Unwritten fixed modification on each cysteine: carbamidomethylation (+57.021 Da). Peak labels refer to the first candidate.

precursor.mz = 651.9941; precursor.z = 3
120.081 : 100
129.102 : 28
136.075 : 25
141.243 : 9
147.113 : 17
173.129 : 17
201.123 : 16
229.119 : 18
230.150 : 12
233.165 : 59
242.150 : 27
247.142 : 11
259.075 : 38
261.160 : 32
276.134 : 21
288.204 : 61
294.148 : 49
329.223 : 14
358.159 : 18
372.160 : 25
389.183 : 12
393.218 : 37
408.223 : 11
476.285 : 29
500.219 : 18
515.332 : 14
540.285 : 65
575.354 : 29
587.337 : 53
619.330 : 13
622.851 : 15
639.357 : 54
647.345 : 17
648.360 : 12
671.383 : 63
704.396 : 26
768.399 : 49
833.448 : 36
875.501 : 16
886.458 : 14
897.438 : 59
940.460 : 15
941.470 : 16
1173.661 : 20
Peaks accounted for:
147.113 y_1
294.148 y_2
393.218 y_3
540.285 y_4
639.357 y_5
768.399 y_6
897.438 y_7
261.160 b_2
408.223 b_3
129.102 y_1-H2O
230.150 y_2-CH4SO
476.285 y_4-CH4SO
575.354 y_5-CH4SO
704.396 y_6-CH4SO
619.330 b_5-H2O
940.460 b_8-H2O
233.165 a_2
173.129 internal-TV-CO
201.123 internal-TV
229.119 internal-VE
247.142 internal-VF
276.134 internal-FQ
358.159 internal-VEE
120.081 imm. F
136.075 imm. Y
941.470 b_8-H2O+i
Proposed sequence: LFFQTYGTVEEVFVM[Oxidation]K - very high
Molecular formula: C93H136N18O26S; Share of listed intensity explained: 64%; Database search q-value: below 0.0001; Protein: RNA recognition motif-containing protein (TGME49_268200, A0A125YJ75); Protein positions: 223-238; Taxon: Toxoplasma gondii; Neutral mass: 1952.960 Da; Order not shown by the fragments: L1-F2, Q4-V9

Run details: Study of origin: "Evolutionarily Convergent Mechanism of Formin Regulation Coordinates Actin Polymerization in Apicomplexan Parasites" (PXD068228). The analysed material came from Toxoplasma gondii ME49. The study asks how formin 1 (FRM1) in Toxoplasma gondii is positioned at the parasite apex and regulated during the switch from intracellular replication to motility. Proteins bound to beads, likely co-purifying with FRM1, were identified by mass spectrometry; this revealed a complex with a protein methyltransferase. Digestion was done with trypsin. Acquisition instrument: Orbitrap Eclipse.